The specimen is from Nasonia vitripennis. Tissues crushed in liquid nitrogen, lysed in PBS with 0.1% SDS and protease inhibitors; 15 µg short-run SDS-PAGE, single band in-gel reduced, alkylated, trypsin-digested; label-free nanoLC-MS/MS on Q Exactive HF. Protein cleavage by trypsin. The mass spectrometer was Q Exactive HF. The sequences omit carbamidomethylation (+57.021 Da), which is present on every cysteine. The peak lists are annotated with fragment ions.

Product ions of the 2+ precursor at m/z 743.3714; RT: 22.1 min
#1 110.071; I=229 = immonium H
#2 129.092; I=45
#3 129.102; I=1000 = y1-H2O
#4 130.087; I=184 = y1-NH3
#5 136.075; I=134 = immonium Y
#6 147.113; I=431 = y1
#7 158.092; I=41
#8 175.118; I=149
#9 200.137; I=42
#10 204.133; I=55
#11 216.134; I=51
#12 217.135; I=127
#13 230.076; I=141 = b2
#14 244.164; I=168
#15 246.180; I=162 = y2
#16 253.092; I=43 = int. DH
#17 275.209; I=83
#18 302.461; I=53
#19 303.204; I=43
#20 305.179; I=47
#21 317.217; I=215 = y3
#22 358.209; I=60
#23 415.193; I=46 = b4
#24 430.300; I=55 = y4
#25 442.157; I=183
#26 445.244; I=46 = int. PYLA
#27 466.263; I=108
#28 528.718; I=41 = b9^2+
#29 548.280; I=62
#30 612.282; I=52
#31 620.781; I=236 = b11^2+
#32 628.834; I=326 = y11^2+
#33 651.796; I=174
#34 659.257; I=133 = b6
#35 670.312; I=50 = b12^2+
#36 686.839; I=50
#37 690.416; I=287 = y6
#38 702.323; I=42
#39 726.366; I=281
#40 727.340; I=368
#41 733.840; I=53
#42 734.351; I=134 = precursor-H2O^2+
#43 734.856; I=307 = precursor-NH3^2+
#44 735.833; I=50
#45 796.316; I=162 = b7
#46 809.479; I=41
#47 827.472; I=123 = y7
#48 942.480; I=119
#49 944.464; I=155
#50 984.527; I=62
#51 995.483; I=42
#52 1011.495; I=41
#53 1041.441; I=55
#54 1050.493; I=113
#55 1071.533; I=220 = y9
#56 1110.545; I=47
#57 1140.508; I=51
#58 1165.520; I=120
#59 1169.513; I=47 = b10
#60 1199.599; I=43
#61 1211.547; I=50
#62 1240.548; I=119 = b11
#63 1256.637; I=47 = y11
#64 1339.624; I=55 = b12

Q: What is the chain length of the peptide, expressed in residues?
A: A total of 13 residues.

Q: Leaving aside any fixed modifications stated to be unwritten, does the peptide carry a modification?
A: No reportable modification.

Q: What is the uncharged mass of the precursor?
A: M = (m/z − 1.00728) × 2 = 1484.728 Da.

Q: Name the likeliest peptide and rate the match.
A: NDGKEDHPYLAVK, 99%